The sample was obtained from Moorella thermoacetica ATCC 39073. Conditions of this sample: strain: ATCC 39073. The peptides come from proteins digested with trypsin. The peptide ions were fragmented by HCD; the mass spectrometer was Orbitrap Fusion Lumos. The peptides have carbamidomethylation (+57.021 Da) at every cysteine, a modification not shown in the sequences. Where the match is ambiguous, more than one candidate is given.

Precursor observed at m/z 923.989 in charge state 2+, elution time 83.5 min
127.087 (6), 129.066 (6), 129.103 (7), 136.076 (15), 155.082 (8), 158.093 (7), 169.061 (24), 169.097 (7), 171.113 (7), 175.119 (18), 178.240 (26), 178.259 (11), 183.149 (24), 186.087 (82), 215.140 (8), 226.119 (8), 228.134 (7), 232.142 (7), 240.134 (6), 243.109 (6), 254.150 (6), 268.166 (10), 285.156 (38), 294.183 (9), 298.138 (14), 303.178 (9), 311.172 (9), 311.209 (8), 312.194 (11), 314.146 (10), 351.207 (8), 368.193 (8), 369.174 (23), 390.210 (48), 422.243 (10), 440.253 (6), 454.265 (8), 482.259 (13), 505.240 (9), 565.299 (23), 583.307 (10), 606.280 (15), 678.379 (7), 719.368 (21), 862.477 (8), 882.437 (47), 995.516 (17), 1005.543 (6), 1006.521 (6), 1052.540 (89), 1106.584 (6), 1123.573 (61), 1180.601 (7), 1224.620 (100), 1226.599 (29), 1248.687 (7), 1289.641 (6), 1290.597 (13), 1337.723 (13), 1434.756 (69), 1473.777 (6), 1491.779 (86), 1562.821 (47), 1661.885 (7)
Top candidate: GQVAGPITAGLYLTDSAGR (confident)
Formula: C80H131N23O27
Calculated mass: 1845.9585 Da
Intensity explained: 72%
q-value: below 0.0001
Precursor neutral mass: 1845.963 Da
Explained peaks: 175.119 = y1+; 232.142 = y2+; 303.178 = y3+; 390.210 = y4+; 505.240 = y5+; 606.280 = y6+; 719.368 = y7+; 882.437 = y8+; 995.516 = y9+; 1052.540 = y10+; 1123.573 = y11+; 1224.620 = y12+; 1434.756 = y14+; 1491.779 = y15+; 1562.821 = y16+; 1661.885 = y17+; 186.087 = b2+; 285.156 = b3+; 1473.777 = y15-H2O+; 169.061 = b2-NH3+; 158.093 = a2+; 127.087 = internal-GP-CO; 129.066 = internal-AG; 155.082 = internal-GP; 171.113 = internal-VA; 215.140 = internal-IT; 226.119 = internal-AGP; 228.134 = internal-QV; 268.166 = internal-GPI; 294.183 = internal-PIT-H2O; 312.194 = internal-PIT; 440.253 = internal-PITAG; 136.076 = immonium Y